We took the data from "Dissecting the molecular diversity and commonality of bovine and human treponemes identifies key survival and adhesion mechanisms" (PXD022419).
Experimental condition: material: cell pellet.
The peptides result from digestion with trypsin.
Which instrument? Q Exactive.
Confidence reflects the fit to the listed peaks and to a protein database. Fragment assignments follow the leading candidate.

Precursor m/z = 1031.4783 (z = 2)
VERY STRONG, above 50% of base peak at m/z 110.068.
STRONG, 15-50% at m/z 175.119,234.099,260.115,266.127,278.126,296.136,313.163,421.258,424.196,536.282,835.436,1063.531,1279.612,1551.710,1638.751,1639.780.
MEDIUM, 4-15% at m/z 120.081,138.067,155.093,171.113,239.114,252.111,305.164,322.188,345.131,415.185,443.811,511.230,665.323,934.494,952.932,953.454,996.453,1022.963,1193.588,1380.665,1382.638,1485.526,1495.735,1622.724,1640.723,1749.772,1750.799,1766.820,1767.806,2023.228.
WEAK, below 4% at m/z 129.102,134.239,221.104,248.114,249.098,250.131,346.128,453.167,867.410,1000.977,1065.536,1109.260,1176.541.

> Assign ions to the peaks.
175.119 → y1+
322.188 → y2+
421.258 → y3+
536.282 → y4+
665.323 → y5+
835.436 → y7+
934.494 → y8+
1063.531 → y9+
1279.612 → y11+
1380.665 → y12+
1551.710 → y14+
1638.751 → y15+
1766.820 → y16+
296.136 → b3+
424.196 → b4+
511.230 → b5+
305.164 → y2-NH3+
1749.772 → y16-NH3+
278.126 → b3-H2O+
1022.963 → p-NH3++
171.113 → internal GL
221.104 → internal TH-H2O
239.114 → internal TH
266.127 → internal HQ
346.128 → internal SEE
415.185 → internal EEVG
110.068 → imm(H)
120.081 → imm(F)

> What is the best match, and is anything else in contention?
- GTHQSGNTSEEVGLEDVFR: near certain